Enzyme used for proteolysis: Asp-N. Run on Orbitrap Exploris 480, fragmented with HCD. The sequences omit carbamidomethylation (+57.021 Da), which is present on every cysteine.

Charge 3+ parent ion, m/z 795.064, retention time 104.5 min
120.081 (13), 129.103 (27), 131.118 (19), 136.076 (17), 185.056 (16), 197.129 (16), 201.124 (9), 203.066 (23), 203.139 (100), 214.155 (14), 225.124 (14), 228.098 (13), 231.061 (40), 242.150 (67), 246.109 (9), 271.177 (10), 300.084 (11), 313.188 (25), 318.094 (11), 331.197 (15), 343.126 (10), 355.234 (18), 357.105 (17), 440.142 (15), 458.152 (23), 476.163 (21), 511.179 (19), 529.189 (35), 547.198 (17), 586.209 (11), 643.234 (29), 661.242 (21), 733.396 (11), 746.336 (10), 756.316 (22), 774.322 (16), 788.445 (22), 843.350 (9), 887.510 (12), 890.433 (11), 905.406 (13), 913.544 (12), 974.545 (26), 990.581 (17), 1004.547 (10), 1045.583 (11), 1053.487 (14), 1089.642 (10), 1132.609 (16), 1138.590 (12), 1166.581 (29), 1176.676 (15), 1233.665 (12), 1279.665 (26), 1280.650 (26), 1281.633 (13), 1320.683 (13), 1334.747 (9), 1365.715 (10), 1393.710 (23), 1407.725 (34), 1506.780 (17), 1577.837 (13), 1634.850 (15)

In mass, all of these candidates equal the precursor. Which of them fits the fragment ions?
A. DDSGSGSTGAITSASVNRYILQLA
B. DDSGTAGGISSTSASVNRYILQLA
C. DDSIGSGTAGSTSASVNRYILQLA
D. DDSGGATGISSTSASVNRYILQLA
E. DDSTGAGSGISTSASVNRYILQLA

Candidate B: DDSGTAGGISSTSASVNRYILQLA.

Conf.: firm
Ion assignments: 203.139 [y2], 242.150 [internal LQ], 231.061 [b2], 529.189 [b6-H2O], 643.234 [b8-H2O], 313.188 [y3-H2O], 458.152 [b5-H2O], 203.066 [a2], 756.316 [b9-H2O], 661.242 [b8], 476.163 [b5], 355.234 [internal ILQ], 136.076 [Imm-Y], 357.105 [b4-H2O], 547.198 [b6], 990.581 [y8], 774.322 [b9], 331.197 [y3], 1176.676 [y10], 214.155 [internal LQ-CO], 228.098 [internal SGT-H2O], 905.406 [b19-NH3^2], 586.209 [b7-H2O], 300.084 [b3-H2O], 318.094 [b3], 1089.642 [y9], 746.336 [a9], 201.124 [internal IS], 246.109 [internal SGT], 1334.747 [y12], 843.350 [b10-H2O]